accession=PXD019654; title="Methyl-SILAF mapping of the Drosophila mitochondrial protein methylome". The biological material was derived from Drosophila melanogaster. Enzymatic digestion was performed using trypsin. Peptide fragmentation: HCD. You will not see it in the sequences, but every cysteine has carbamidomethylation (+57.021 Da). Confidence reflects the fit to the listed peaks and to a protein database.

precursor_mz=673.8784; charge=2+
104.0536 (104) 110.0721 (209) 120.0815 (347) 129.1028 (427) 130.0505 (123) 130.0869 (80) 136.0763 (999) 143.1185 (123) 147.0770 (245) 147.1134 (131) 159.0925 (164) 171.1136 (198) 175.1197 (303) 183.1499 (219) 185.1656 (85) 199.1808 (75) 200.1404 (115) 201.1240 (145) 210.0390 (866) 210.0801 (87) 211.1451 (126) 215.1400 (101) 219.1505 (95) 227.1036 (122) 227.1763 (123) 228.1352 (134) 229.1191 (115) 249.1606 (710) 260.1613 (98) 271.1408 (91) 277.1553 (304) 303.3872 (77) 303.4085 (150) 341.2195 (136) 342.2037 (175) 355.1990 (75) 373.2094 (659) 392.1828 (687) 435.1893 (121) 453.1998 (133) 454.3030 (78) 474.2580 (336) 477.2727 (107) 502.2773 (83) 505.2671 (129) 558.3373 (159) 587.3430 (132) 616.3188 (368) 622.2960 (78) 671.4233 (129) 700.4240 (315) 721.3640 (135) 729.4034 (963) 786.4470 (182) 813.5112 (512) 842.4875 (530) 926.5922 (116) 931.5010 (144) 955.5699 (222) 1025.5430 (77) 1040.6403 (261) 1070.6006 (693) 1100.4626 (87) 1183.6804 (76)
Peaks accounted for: y1 (175.1197); y4 (502.2773); y5 (616.3188); y6 (729.4034); y7 (842.4875); y8 (955.5699); y9 (1070.6006); y10 (1183.6804); b2 (277.1553); b3 (392.1828); b4 (505.2671); a2 (249.1606); a4 (477.2727); ILN internal (341.2195); LDL internal (342.2037); LILN internal (454.3030); imm Y (136.0763)
Top candidate: YLDLILNNNVR
Confidence: 99%
Competing matches: none close
PTMs: none | Chemical formula: C60H99N17O18 | Calculated mass: 1345.7354 Da | Mass error: +5.1 ppm | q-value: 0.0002 | Neutral mass: 1345.742 Da